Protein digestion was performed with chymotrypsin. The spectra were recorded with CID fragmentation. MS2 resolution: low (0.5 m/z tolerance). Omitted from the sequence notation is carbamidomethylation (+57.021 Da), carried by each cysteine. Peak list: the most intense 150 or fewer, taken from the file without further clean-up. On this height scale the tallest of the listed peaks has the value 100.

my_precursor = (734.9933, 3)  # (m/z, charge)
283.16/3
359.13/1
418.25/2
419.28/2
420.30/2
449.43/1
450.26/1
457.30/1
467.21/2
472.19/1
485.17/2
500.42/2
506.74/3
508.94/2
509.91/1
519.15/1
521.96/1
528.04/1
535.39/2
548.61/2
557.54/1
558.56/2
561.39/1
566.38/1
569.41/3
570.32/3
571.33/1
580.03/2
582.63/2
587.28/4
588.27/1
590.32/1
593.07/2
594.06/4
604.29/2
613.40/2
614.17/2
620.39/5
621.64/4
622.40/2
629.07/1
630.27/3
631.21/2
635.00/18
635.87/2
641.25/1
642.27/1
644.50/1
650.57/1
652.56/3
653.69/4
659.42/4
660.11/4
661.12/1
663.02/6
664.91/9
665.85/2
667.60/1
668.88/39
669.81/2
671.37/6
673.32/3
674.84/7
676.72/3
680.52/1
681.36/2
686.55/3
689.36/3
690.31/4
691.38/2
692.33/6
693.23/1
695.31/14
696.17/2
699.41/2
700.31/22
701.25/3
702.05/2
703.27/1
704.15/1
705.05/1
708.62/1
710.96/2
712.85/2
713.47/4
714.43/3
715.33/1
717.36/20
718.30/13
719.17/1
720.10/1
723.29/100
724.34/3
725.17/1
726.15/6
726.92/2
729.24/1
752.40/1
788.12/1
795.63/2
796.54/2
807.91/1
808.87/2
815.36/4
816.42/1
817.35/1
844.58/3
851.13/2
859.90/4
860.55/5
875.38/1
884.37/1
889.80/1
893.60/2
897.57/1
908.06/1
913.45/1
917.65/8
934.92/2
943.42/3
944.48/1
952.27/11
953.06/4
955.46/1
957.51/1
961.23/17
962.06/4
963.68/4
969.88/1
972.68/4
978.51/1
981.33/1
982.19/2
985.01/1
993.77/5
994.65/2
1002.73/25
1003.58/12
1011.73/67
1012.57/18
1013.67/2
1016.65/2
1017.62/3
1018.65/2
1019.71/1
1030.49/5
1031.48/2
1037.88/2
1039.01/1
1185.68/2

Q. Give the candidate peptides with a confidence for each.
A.
1. LQSGNSQESVTEQDSKDSTY [very high]

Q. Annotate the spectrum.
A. 283.16 = y2, 485.17 = y4, 613.40 = y5, 695.31 = b13(2+), 700.31 = y6, 701.25 = y6 iso1, 815.36 = y7, 816.42 = y7 iso1, 859.90 = b16(2+), 943.42 = y8, 944.48 = y8 iso1, 952.27 = b18-H2O(2+) or b18-NH3(2+), 961.23 = b18(2+), 1002.73 = b19-H2O(2+), 1011.73 = b19(2+), 1030.49 = b10, 1031.48 = b10 iso1

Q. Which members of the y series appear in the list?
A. y2, y4, y5, y6, y7 and y8.